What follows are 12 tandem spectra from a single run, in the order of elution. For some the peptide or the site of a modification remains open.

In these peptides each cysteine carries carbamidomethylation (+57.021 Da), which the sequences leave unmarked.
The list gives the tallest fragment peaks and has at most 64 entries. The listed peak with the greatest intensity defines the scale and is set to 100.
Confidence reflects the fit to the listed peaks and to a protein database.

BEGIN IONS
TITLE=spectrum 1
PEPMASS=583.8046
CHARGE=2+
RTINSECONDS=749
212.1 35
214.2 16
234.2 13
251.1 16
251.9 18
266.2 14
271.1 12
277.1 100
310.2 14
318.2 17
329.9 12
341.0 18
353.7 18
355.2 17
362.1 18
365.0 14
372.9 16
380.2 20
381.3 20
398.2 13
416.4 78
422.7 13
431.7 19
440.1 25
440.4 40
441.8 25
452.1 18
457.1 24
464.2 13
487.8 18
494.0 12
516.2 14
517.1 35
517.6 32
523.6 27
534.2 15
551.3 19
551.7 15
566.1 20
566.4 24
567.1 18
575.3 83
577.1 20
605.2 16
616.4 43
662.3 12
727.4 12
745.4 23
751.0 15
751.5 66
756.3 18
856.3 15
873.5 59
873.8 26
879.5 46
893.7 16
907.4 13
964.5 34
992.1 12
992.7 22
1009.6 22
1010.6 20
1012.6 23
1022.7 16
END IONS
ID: HRQEAEQLR (confidence 98%)
Theoretical neutral mass: 1165.5952 Da; Cleavages seen: 6 of 8; From protein: Leucine zipper putative tumor suppressor 2 (LZTS2, Q9BRK4); Residues the ladder does not order: H1-R2, A5-E6
Fragment ions:
  266.2 a2
  277.1 b2-NH3
  416.4 y3
  440.4 b7++
  551.3 b4
  616.4 y5
  745.4 y6
  751.5 b6
  873.5 y7
  879.5 b7
  992.7 b8
  1012.6 y8-NH3

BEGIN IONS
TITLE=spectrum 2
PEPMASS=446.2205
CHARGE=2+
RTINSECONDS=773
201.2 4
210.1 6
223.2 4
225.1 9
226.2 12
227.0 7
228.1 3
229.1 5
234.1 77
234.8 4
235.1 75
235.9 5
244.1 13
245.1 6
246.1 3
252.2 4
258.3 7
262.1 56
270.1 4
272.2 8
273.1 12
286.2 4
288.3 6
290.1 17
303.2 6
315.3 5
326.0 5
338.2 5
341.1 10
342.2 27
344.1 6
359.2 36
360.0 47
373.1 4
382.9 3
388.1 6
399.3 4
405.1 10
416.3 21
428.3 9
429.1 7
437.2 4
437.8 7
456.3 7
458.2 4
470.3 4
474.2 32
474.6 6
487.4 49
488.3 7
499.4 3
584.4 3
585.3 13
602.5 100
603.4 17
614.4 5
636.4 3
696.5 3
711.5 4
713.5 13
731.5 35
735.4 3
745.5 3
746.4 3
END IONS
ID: CEDALRK (confidence 99%)
Theoretical neutral mass: 890.4280 Da; Cleavages seen: 6 of 6; Residues the ladder does not order: none
Fragment ions:
  244.1 y4++
  262.1 a2
  272.2 b2-H2O
  273.1 b2-NH3
  286.2 y2-NH3
  290.1 b2
  303.2 y2
  399.3 y3-NH3
  405.1 b3
  416.3 y3
  458.2 b4-H2O
  487.4 y4
  488.3 y4 13C
  584.4 y5-H2O
  585.3 y5-NH3
  602.5 y5
  603.4 y5 13C
  713.5 y6-H2O
  731.5 y6
  745.5 b6

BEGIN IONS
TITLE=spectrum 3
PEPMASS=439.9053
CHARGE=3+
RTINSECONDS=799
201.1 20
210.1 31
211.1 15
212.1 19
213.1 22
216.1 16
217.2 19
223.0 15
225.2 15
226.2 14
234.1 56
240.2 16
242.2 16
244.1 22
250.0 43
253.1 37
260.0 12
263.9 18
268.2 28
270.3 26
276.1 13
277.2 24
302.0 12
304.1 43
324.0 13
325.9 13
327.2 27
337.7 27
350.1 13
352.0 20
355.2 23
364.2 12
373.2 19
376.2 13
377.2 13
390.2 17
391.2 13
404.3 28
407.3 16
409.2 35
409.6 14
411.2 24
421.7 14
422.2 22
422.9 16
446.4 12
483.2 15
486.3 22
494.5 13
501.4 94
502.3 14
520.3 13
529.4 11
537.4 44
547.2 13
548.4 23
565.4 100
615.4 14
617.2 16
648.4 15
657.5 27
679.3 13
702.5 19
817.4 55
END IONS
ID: RLHSAHDPGLSK (confidence 99%)
Theoretical neutral mass: 1316.6949 Da; Cleavages seen: 8 of 11; From protein: Ubiquitin carboxyl-terminal hydrolase 54 (USP54, Q70EL1); Residues the ladder does not order: R1-L2, S4-A5, S11-K12
Fragment ions:
  217.2 y2-NH3
  234.1 y2
  270.3 b2
  352.0 b6++
  377.2 y7++
  390.2 b3-NH3
  404.3 y4
  407.3 b3
  409.2 b7++
  486.3 b9++
  501.4 y5
  502.3 y5 13C
  537.4 a5
  565.4 b5
  702.5 b6
  817.4 b7

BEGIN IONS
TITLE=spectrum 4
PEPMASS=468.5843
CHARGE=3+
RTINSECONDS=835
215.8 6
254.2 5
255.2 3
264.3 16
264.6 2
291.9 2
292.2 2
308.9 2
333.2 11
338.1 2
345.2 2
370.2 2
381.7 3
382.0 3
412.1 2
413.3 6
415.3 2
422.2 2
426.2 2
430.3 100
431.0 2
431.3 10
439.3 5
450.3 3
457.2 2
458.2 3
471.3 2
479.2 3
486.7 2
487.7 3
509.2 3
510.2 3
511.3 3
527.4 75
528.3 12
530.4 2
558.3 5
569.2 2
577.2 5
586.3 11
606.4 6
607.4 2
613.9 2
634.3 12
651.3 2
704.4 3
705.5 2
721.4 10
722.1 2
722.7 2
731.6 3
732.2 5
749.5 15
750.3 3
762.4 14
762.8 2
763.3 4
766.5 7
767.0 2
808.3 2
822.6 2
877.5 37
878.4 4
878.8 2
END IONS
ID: DGKREYKPPGTR (confidence 99%)
Theoretical neutral mass: 1402.7317 Da; Cleavages seen: 6 of 11; From protein: Dual specificity tyrosine-phosphorylation-regulated kinase 1A (DYRK1A, Q13627); Residues the ladder does not order: D1-R4, G10-R12
Fragment ions:
  264.3 y5++
  333.2 y3
  413.3 y4-NH3
  430.3 y4
  457.2 b4
  527.4 y5
  528.3 y5 13C
  586.3 b5
  721.4 a6
  749.5 b6
  750.3 b6 13C
  877.5 b7
  878.4 b7 13C

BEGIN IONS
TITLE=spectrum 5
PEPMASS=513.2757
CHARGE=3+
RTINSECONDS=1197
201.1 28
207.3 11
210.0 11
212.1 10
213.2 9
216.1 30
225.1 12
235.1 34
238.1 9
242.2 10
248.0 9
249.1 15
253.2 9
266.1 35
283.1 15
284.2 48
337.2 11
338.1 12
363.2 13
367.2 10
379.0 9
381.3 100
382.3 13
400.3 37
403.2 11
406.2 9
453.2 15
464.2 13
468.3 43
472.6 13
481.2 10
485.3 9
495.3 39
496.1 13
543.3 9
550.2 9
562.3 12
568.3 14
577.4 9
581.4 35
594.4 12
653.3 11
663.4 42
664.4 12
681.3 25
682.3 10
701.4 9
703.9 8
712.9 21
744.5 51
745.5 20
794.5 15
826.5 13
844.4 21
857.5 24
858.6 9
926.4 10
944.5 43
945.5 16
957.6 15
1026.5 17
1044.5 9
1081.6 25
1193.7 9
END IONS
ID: ISQQHSIYISPHK (confidence 99%)
Theoretical neutral mass: 1536.8049 Da; Cleavages seen: 10 of 12; From protein: Retinoblastoma-like protein 1 (RBL1, P28749); Residues the ladder does not order: H12-K13
Fragment ions:
  201.1 b2
  249.1 y6+++
  266.1 y2-H2O
  284.2 y2
  381.3 y3
  382.3 y3 13C
  468.3 y4
  581.4 y5
  594.4 b5
  663.4 b6-H2O
  664.4 b6-H2O 13C
  681.3 b6
  682.3 b6 13C
  712.9 y12++
  744.5 y6
  745.5 y6 13C
  794.5 b7
  857.5 y7
  858.6 y7 13C
  944.5 y8
  945.5 y8 13C
  957.6 b8
  1081.6 y9

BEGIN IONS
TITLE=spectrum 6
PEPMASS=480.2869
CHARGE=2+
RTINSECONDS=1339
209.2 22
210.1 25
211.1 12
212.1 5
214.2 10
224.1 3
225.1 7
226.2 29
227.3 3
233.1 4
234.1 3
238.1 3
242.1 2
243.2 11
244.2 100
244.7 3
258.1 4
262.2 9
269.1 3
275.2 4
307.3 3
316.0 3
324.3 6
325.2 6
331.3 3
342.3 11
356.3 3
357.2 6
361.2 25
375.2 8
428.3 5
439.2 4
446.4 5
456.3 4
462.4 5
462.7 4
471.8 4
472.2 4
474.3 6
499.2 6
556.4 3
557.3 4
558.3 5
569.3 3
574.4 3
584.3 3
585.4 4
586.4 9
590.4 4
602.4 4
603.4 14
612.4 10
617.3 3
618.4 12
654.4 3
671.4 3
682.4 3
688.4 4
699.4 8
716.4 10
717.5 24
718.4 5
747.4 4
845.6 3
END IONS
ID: NKVNFIPK (confidence 99%)
Theoretical neutral mass: 958.5600 Da; Cleavages seen: 6 of 7; From protein: Protein FAM117B (FAM117B, Q6P1L5); Residues the ladder does not order: P7-K8
Fragment ions:
  225.1 b2-H2O
  226.2 b2-NH3 or y2-H2O
  243.2 b2
  244.2 y2
  324.3 b3-H2O
  342.3 b3
  357.2 y3
  428.3 a4
  439.2 b4-NH3
  456.3 b4
  585.4 b5-H2O
  586.4 b5-NH3
  603.4 b5
  618.4 y5
  688.4 a6
  699.4 b6-NH3
  716.4 b6
  717.5 y6
  718.4 y6 13C
  845.6 y7

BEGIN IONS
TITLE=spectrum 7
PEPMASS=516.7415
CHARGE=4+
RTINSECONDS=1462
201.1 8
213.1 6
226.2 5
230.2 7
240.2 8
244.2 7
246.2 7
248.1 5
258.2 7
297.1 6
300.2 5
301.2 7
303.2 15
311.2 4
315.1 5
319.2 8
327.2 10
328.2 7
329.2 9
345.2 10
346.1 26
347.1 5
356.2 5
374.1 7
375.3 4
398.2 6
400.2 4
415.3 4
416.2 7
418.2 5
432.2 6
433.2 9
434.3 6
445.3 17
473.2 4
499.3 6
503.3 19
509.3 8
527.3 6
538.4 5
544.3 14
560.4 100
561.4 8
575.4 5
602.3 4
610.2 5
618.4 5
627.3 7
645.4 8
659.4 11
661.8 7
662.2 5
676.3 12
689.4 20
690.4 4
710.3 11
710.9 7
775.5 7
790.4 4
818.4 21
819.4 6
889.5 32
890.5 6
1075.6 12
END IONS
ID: DKATQTPSCWAEEGAEKR (confidence 99%)
Theoretical neutral mass: 2062.9378 Da; Cleavages seen: 14 of 17; From protein: Glucocorticoid-induced transcript 1 protein (GLCCI1, Q86VQ1); Residues the ladder does not order: D1-K2, A3-T4, K17-R18
Fragment ions:
  226.2 b2-H2O
  244.2 b2
  303.2 y2
  345.2 y6++
  398.2 b4-H2O
  416.2 b4
  432.2 y3
  445.3 y8++
  503.3 y4
  527.3 b5-NH3
  538.4 y9++
  544.3 b5
  560.4 y5
  561.4 y5 13C
  618.4 y10++
  627.3 b6-H2O
  645.4 b6
  661.8 y11++
  689.4 y6
  690.4 y6 13C
  710.3 y12++
  818.4 y7
  819.4 y7 13C
  889.5 y8
  890.5 y8 13C
  1075.6 y9

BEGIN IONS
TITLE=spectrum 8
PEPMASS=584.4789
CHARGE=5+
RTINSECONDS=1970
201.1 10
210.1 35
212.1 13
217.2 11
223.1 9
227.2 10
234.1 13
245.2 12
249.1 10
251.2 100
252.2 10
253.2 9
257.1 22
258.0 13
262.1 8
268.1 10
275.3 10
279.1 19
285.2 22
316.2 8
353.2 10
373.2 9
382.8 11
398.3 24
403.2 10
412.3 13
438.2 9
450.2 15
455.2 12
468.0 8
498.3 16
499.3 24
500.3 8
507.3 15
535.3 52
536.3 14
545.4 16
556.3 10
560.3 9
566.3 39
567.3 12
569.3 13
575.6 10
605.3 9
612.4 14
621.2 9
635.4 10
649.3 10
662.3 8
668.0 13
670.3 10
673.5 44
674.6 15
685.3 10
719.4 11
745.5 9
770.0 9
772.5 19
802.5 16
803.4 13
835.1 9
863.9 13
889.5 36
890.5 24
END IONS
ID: IHFHIADETKEDICTAQHCISHQK (confidence 99%)
Theoretical neutral mass: 2917.3599 Da; Cleavages seen: 10 of 23; From protein: Ubiquitin carboxyl-terminal hydrolase 54 (USP54, Q70EL1); Residues the ladder does not order: I1-H2, I5-A6, D7-K10, E11-H18, Q23-K24
Fragment ions:
  223.1 a2
  251.2 b2
  268.1 b4++
  275.3 y2
  398.3 b3
  412.3 y3
  499.3 y4
  500.3 y4 13C
  535.3 b4
  536.3 b4 13C
  612.4 y5
  719.4 b6
  772.5 y6
  863.9 y14++

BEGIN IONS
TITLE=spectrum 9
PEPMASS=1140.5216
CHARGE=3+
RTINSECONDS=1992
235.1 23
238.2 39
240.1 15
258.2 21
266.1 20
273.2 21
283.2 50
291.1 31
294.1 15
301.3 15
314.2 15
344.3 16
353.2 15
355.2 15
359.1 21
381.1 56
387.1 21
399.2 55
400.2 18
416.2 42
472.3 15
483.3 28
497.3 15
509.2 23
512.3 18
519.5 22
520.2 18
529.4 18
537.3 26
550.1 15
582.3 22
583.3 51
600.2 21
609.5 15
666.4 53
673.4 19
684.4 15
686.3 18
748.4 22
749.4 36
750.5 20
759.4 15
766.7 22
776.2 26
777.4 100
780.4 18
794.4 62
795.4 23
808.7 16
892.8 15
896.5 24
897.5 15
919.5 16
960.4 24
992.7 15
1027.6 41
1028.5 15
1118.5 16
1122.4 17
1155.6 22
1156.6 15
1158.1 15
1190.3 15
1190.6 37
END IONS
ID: QETGIAGHPTYQFSANTGPAHYMTEGHLTM[Oxidation]R (confidence 75%); QETGIAGHPTYQFSANTGPAHYM[Oxidation]TEGHLTMR (confidence 15%)
Too few site-determining ions to place the modification firmly.
From protein: Dual specificity tyrosine-phosphorylation-regulated kinase 1A (DYRK1A, Q13627)
Fragment ions, taking the likeliest candidate:
  240.1 b2-H2O
  258.2 b2
  359.1 b3
  399.2 b4-NH3
  400.2 b4-NH3 13C
  416.2 b4
  512.3 b5-NH3
  529.4 b5
  582.3 b6-H2O
  583.3 b6-NH3
  600.2 b6
  673.4 y5
  759.4 b14++
  777.4 b22+++ or b8-NH3
  780.4 y13++
  794.4 b8
  795.4 b8 13C
  960.4 y8
  992.7 b10
  1155.6 b11
  1156.6 b11 13C

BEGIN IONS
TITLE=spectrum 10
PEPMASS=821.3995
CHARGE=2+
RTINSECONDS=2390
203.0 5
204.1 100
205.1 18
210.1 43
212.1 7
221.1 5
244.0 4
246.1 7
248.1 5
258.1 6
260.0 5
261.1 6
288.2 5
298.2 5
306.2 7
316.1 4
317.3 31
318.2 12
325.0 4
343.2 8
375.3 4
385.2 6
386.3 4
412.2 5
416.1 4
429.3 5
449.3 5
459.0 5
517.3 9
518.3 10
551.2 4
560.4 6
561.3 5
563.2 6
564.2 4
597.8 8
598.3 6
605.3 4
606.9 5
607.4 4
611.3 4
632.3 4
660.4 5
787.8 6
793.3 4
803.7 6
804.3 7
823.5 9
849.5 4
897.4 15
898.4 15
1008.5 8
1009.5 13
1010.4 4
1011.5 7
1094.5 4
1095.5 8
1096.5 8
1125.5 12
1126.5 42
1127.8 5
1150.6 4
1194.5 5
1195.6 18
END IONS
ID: WM[Oxidation]DRYEIDSLIGK (confidence 95%)
Theoretical neutral mass: 1640.7868 Da; Cleavages seen: 6 of 12; From protein: Dual specificity tyrosine-phosphorylation-regulated kinase 1A (DYRK1A, Q13627); Residues the ladder does not order: W1-R4, Y5-E6, S9-L10, G12-K13
Fragment ions:
  204.1 y2
  306.2 a2
  316.1 b2-H2O
  317.3 y3
  412.2 y4-H2O
  517.3 y5
  605.3 b4
  632.3 y6
  897.4 b6
  1010.4 b7
  1125.5 b8
  1194.5 b9-H2O
  1195.6 b9-NH3

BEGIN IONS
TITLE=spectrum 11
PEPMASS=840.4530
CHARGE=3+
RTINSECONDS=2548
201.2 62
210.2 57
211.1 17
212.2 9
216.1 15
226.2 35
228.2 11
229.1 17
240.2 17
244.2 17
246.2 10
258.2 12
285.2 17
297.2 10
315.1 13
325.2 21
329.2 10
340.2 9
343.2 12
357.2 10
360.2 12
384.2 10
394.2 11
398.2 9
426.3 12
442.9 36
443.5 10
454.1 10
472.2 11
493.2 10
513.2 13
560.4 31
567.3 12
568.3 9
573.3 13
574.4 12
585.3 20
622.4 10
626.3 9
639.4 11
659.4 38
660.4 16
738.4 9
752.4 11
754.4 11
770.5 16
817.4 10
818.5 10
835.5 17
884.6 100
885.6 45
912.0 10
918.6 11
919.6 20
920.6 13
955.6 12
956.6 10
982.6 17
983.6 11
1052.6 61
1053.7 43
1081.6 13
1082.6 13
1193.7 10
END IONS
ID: EVENLLHFVEKEPAPQVSLNVK (confidence 99%)
Theoretical neutral mass: 2518.3431 Da; Cleavages seen: 13 of 21; From protein: Helicase ARIP4 (RAD54L2, Q9Y4B4); Residues the ladder does not order: E1-V2, E3-N4, L6-H7, V9-E12, S18-L19, V21-K22
Fragment ions:
  201.2 a2
  228.2 y2-H2O
  229.1 b2
  246.2 y2
  340.2 b3-H2O
  343.2 y3-NH3
  360.2 y3
  394.2 y7++
  442.9 y8++
  472.2 b4
  560.4 y5
  585.3 b5
  659.4 y6
  660.4 y6 13C
  770.5 y7-NH3
  817.4 b7-H2O
  835.5 b7
  884.6 y8
  885.6 y8 13C
  955.6 y9
  982.6 b8
  983.6 b8 13C
  1052.6 y10
  1053.7 y10 13C
  1081.6 b9 or y19++
  1193.7 b10-NH3

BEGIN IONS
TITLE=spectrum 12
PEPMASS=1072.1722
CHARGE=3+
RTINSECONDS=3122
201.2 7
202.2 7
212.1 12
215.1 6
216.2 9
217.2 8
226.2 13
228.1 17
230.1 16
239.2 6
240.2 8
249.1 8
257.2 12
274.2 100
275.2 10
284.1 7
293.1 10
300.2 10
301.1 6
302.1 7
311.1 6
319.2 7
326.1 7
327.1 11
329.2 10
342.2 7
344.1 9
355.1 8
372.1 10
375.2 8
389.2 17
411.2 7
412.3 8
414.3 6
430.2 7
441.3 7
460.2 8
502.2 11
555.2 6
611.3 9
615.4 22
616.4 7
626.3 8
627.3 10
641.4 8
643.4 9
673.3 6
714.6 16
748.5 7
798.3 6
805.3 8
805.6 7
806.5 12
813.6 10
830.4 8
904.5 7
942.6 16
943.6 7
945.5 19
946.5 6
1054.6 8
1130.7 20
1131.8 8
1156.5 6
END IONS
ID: LCWNKQDPNYLATM[Oxidation]AM[Oxidation]DGMEVVILDVR (confidence 95%)
Theoretical neutral mass: 3213.4967 Da; Cleavages seen: 11 of 26; From protein: DDB1- and CUL4-associated factor 7 (DCAF7, P61962); Residues the ladder does not order: L1-W3, N4-Q6, P8-N9, Y10-D17, G18-M19, D25-R27
Fragment ions:
  257.2 y2-NH3
  274.2 y2 or b2
  389.2 y3
  460.2 b3
  502.2 y4
  615.4 y5
  616.4 y5 13C
  714.6 y6
  813.6 y7
  830.4 b6
  942.6 y8
  943.6 y8 13C
  945.5 b7
  946.5 b7 13C
  1130.7 y10
  1131.8 y10 13C
  1156.5 b9

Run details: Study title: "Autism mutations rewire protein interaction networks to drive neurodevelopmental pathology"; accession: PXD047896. In terms of species, the sample is from Homo sapiens. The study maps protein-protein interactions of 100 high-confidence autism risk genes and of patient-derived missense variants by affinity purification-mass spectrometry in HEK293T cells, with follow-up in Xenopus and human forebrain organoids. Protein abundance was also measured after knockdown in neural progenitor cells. The sample: method: Orbitrap Fusion Lumos, label-free. Enzyme: trypsin. Fragment ions were generated by HCD. Expect fragment mass errors of up to 0.5 m/z.